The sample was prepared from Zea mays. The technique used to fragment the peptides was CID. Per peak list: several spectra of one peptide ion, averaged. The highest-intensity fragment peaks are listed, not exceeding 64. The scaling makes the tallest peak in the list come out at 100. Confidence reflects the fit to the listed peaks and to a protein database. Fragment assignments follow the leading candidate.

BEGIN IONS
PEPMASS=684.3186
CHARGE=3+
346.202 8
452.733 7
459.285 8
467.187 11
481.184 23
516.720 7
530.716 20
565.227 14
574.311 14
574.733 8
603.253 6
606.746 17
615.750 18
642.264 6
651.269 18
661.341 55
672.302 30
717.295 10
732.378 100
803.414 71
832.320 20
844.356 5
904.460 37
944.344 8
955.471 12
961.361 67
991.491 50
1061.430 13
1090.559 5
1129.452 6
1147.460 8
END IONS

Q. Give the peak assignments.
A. {"346.202": "y3 +AQK", "459.285": "y4 +L", "574.311": "y5 +D", "661.341": "y6 +S", "732.378": "y7 +A", "803.414": "y8 +A", "904.460": "y9 +T", "452.733": "y9^2", "991.491": "y10 +S", "1090.559": "y11 +V", "603.253": "b5", "717.295": "b6 +N", "832.320": "b7 +D", "961.361": "b8 +E", "481.184": "b8^2", "530.716": "b9^2 +V", "1147.460": "b10 +S", "1129.452": "b10-18", "565.227": "b10-18^2", "615.750": "b11-18^2", "651.269": "b12-18^2", "844.356": "b16-18^2"}

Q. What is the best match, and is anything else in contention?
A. SEEKENDEVSTAASDLAQK (almost certain)